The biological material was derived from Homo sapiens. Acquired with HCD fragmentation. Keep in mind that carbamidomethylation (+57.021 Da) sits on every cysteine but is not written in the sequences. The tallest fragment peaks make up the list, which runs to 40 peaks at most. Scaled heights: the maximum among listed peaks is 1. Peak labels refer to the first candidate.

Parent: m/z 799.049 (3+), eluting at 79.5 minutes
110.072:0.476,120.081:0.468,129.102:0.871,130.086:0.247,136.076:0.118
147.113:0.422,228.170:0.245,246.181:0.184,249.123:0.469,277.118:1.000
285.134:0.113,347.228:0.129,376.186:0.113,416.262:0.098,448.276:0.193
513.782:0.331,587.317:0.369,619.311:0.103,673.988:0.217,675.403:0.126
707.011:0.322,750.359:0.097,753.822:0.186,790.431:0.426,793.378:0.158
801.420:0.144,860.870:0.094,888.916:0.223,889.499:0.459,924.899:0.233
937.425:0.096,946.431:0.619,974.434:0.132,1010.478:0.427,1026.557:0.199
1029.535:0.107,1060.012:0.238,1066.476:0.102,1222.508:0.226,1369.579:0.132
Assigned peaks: y1 at 147.113; y2 at 246.181; y3 at 347.228; y4 at 448.276; y6 at 675.403; y7 at 790.431; y8 at 889.499; y9 at 1026.557; y9++ at 513.782; y10++ at 587.317; y15++ at 888.916; y16++ at 946.431; y17++ at 1010.478; y17+++ at 673.988; y18++ at 1060.012; y18+++ at 707.011; b2 at 277.118; b3 at 376.186; b5 at 619.311; b10 at 1222.508; b11 at 1369.579; b12++ at 753.822; b14++ at 860.870; b15++ at 924.899; b16++ at 974.434; y1-H2O at 129.102; y1-NH3 at 130.086; y2-H2O at 228.170; y16-H2O++ at 937.425; b18-H2O++ at 1066.476; a2 at 249.123; parent-NH3+++ at 793.378; internal-FH at 285.134; immonium H at 110.072; immonium F at 120.081
Peptide call: FEVKDTEEEDFHVDQVTTVK (confidence 99%)
Elemental formula: C105H159N25O39; Calculated monoisotopic mass: 2394.1227 Da; Cleavages seen: 14 of 19; Species: Homo sapiens; Neutral mass: 2394.125 Da; Residues whose order the peaks leave open: F1-E2, T6-D10